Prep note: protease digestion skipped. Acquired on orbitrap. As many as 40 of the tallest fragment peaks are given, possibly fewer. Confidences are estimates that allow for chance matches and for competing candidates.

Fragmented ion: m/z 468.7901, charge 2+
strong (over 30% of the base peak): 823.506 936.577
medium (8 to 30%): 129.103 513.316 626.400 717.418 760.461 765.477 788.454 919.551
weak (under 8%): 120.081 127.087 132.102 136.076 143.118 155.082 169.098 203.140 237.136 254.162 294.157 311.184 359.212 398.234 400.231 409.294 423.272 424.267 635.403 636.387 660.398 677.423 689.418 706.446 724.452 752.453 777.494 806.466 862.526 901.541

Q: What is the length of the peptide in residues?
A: Residues: 9.

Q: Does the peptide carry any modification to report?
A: Nope.

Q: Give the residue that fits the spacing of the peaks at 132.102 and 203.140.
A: A difference of 71.038 is observed; it matches alanine (A), residue mass 71.037.

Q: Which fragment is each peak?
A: 936.577 (precursor+); 513.316 (y5+); 626.400 (y6+); 765.477 (y7-NH3+); 788.454 (b8-NH3+); 717.418 (b7-NH3+); 132.102 (y1+); 677.423 (b6+); 294.157 (b3-NH3+); 127.087 (a2+); 862.526 (y8-NH3+); 311.184 (b3+); 660.398 (b6-NH3+); 424.267 (b4+); 155.082 (b2+); 359.212 (b7-NH3++); 203.140 (y2+)

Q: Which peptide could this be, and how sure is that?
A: GPRLPRGAL [0.99]

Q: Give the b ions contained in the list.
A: b2, b3, b4 and b6.

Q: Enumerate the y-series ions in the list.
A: y1, y2, y5 and y6.

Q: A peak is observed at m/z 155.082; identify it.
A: Ion: b2+. m/z: 155.082. Corresponds to the first 2 residues (GP), charge 1+.

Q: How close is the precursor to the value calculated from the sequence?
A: The error is -0.9 ppm, given a calculated m/z of 468.7905.